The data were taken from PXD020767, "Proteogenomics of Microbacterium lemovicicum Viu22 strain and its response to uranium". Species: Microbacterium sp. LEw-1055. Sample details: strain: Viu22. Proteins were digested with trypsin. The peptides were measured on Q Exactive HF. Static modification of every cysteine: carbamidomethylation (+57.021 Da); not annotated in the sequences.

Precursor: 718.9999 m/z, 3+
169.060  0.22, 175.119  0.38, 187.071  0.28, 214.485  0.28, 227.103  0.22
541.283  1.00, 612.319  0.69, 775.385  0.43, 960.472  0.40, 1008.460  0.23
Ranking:
#1 EGDPDRPELGEGGAYATQHR: good, 90%
PTMs: none
Elemental formula: C89H135N29O34
Monoisotopic mass: 2153.9726 Da
Error: +2.4 ppm
Explained intensity: 78%
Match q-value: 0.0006
Labelled peaks: b2-H2O 169.060, y1 175.119, b2 187.071, PE internal 227.103, y4 541.283, y5 612.319, y6 775.385